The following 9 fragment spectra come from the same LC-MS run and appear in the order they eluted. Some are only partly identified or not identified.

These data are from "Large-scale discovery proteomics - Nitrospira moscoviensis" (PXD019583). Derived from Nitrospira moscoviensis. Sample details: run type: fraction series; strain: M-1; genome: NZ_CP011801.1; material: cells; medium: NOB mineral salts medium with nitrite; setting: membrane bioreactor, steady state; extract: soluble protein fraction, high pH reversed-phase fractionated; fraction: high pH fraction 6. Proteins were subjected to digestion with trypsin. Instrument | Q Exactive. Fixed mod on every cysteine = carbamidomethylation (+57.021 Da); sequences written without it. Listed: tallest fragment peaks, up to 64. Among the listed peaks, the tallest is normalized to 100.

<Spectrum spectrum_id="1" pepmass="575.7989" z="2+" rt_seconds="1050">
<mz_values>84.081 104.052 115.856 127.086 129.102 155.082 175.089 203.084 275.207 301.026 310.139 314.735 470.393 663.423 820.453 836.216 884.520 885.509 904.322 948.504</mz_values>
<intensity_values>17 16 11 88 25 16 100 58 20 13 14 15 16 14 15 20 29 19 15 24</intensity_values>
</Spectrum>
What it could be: {"AMEAAM(+15.99)AALKK": "60%"}
Annotation: 275.207 (y2), 948.504 (y9), 203.084 (b2), 129.102 (y1-H2O), 884.520 (y9-CH4SO), 175.089 (a2), 84.081 (immonium K-NH3), 104.052 (immonium M)

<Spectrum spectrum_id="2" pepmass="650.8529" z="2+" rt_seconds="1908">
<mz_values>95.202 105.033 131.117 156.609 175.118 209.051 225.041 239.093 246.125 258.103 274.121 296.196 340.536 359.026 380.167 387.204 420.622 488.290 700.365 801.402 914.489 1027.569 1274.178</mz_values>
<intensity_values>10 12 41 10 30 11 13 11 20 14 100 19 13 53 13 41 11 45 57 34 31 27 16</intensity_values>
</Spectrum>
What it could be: {"LCLITPDGQKR": "99%"}
Annotation: 175.118 (y1), 488.290 (y4), 700.365 (y6), 914.489 (y8), 1027.569 (y9), 274.121 (b2), 387.204 (b3), 246.125 (a2)

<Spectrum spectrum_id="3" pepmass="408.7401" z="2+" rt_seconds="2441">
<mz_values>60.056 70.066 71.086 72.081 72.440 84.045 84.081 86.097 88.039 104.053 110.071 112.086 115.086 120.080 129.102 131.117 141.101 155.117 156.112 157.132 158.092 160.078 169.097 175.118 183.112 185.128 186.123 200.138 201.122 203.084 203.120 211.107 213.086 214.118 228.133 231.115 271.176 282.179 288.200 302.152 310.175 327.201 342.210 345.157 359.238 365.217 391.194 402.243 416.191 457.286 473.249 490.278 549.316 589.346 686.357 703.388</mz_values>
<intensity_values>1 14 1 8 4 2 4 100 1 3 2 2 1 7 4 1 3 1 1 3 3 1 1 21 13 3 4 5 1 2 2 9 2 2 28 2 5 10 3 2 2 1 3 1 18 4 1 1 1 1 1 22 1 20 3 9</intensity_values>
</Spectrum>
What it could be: {"LNVMAIR": "99%"}
Annotation: 175.118 (y1), 288.200 (y2), 359.238 (y3), 490.278 (y4), 589.346 (y5), 703.388 (y6), 228.133 (b2), 327.201 (b3), 158.092 (y1-NH3), 271.176 (y2-NH3), 342.210 (y3-NH3), 473.249 (y4-NH3), 686.357 (y6-NH3), 211.107 (b2-NH3), 310.175 (b3-NH3), 200.138 (a2), 157.132 (int AI-CO), 185.128 (int AI), 186.123 (int NV-CO), 203.084 (int MA), 203.120 (int VM-CO), 214.118 (int NV), 231.115 (int VM), 302.152 (int VMA), 345.157 (int NVM), 416.191 (int NVMA), 72.081 (immonium V), 86.097 (immonium L/I), 104.053 (immonium M), 112.086 (immonium R-NH3)

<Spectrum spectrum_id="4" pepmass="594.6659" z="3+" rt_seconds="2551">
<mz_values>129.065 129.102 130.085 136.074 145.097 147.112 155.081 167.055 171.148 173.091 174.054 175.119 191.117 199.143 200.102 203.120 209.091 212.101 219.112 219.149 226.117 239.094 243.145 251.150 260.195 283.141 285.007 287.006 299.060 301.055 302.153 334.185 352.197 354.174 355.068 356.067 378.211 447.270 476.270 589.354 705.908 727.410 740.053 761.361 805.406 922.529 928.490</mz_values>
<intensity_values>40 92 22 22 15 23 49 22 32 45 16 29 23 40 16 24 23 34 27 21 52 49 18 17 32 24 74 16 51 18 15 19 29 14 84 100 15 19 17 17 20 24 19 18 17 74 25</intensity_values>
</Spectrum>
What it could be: {"AGATAFVNKPVHLSELK": "99%"}
Annotation: 147.112 (y1), 260.195 (y2), 476.270 (y4), 589.354 (y5), 922.529 (y8), 705.908 (y12(2+)), 129.065 (b2), 200.102 (b3), 129.102 (y1-H2O), 130.085 (y1-NH3), 283.141 (b4-H2O), 354.174 (b5-H2O)

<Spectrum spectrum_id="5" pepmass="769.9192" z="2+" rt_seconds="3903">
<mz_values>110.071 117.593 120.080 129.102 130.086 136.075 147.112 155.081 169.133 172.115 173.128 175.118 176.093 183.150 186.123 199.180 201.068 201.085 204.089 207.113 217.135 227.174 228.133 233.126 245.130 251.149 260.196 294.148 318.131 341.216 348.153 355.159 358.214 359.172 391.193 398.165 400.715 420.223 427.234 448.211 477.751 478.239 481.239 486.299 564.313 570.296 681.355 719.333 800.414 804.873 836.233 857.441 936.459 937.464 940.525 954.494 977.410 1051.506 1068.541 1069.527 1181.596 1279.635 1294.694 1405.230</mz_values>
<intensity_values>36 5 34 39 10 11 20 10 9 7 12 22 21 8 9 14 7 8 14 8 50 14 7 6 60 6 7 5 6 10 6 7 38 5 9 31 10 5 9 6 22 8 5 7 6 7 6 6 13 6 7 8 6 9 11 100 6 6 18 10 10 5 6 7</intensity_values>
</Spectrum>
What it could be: {"MILLNPGPVNVSER": "99%"}
Annotation: 175.118 (y1), 391.193 (y3), 800.414 (y7), 400.715 (y7(2+)), 857.441 (y8), 954.494 (y9), 477.751 (y9(2+)), 1068.541 (y10), 1294.694 (y12), 245.130 (b2), 358.214 (b3), 420.223 (y8-H2O(2+)), 937.464 (y9-NH3), 1051.506 (y10-NH3), 217.135 (a2), 155.081 (int PG), 199.180 (int IL-CO), 227.174 (int IL), 228.133 (int LN), 341.216 (int LLN), 564.313 (int PGPVNV)

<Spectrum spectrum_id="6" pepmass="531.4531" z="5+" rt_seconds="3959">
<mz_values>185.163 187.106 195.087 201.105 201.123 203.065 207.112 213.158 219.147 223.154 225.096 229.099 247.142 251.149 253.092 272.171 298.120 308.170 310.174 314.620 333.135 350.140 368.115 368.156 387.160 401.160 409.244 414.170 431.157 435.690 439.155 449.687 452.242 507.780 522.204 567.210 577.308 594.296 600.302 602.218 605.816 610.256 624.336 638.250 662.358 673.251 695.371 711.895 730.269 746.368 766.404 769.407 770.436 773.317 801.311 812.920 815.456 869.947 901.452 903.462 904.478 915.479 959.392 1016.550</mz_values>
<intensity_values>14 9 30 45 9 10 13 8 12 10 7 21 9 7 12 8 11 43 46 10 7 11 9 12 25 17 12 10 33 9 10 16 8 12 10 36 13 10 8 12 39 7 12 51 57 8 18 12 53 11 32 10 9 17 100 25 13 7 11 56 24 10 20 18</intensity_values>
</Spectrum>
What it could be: {"YADHDAGAPMSDVLGHIHAASQVYK": "99%"}
Annotation: 310.174 (y2), 409.244 (y3), 624.336 (y5), 695.371 (y6), 766.404 (y7), 903.462 (y8), 452.242 (y8(2+)), 1016.550 (y9), 577.308 (y10(2+)), 605.816 (y11(2+)), 662.358 (y12(2+)), 711.895 (y13(2+)), 769.407 (y14(2+)), 812.920 (y15(2+)), 602.218 (b5), 673.251 (b6), 730.269 (b7), 801.311 (b8), 401.160 (b8(2+)), 449.687 (b9(2+)), 207.112 (a2), 773.317 (a8), 185.163 (int VL-CO), 195.087 (int GH), 201.105 (int PM-CO), 203.065 (int SD), 213.158 (int VL), 223.154 (int HI-CO), 225.096 (int DH-CO), 229.099 (int PM), 251.149 (int HI), 253.092 (int DH), 308.170 (int LGH), 431.157 (int PMSD), 439.155 (int ADHD)

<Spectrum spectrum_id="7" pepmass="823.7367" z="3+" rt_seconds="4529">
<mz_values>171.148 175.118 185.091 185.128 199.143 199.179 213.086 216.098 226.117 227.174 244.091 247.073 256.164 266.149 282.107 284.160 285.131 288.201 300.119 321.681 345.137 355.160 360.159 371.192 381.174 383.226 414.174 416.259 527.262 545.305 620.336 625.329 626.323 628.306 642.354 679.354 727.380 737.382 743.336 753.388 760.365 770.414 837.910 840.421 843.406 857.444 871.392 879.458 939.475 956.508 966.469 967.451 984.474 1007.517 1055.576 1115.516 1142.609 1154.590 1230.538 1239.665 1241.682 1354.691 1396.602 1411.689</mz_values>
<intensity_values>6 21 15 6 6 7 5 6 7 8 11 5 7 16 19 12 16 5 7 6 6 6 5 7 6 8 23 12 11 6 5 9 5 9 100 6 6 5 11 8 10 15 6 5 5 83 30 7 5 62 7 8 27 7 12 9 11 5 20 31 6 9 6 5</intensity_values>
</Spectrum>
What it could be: {"FHELTDQLMDPSVVSQPEQLR": "99%"}
Annotation: 175.118 (y1), 288.201 (y2), 416.259 (y3), 545.305 (y4), 642.354 (y5), 321.681 (y5(2+)), 770.414 (y6), 857.444 (y7), 956.508 (y8), 1055.576 (y9), 1142.609 (y10), 1239.665 (y11), 620.336 (y11(2+)), 1354.691 (y12), 285.131 (b2), 414.174 (b3), 527.262 (b4), 628.306 (b5), 743.336 (b6), 871.392 (b7), 984.474 (b8), 1115.516 (b9), 1230.538 (b10), 625.329 (y5-NH3), 753.388 (y6-NH3), 840.421 (y7-NH3), 939.475 (y8-NH3), 966.469 (b8-H2O), 967.451 (b8-NH3), 1396.602 (b12-H2O), 171.148 (int VV-CO), 185.091 (int PS), 199.143 (int VV), 213.086 (int DP), 216.098 (int SQ), 226.117 (int QP), 244.091 (int DQ), 247.073 (int MD), 266.149 (int PSV-H2O), 282.107 (int DPS-H2O), 284.160 (int PSV), 300.119 (int DPS), 345.137 (int TDQ), 355.160 (int QPE), 360.159 (int LMD), 371.192 (int EQL), 383.226 (int PSVV)

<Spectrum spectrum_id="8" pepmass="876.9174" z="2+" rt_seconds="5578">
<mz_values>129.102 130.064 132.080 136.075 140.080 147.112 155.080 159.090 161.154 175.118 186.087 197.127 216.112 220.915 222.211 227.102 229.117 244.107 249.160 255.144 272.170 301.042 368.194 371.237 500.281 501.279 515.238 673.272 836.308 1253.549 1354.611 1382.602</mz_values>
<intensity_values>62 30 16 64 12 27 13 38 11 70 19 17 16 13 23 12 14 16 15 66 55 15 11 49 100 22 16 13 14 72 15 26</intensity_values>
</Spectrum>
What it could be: {"GWRDTFDFLDEVPR": "90%"}
Annotation: 175.118 (y1), 272.170 (y2), 371.237 (y3), 500.281 (y4), 244.107 (b2), 515.238 (b4), 1253.549 (b10), 1382.602 (b11), 255.144 (y2-NH3), 216.112 (a2), 197.127 (int VP), 229.117 (int LD), 159.090 (immonium W)

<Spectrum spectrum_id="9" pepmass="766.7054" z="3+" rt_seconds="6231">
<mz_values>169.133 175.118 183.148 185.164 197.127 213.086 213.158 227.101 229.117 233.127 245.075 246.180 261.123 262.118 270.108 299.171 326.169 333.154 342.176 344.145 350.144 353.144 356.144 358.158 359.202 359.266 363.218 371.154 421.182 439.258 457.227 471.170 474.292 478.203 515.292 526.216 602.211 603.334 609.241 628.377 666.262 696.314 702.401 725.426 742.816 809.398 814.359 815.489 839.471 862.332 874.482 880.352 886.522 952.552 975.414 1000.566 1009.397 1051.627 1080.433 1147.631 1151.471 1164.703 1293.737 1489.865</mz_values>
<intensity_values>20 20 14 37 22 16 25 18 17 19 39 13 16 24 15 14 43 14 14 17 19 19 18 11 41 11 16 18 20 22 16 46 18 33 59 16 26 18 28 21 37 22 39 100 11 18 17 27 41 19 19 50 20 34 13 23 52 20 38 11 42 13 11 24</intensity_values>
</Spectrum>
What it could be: {"(-17.03)-QTHAGMGVDEAAFNALVEDLVK": "99%"}
Annotation: 246.180 (y2), 359.266 (y3), 474.292 (y4), 603.334 (y5), 702.401 (y6), 815.489 (y7), 886.522 (y8), 1000.566 (y9), 1147.631 (y10), 213.086 (b2), 350.144 (b3), 421.182 (b4), 478.203 (b5), 609.241 (b6), 666.262 (b7), 880.352 (b9), 1009.397 (b10), 1080.433 (b11), 1151.471 (b12), 299.171 (int NAL), 333.154 (int AFN), 344.145 (int VDE), 358.158 (int EDL), 457.227 (int LVED)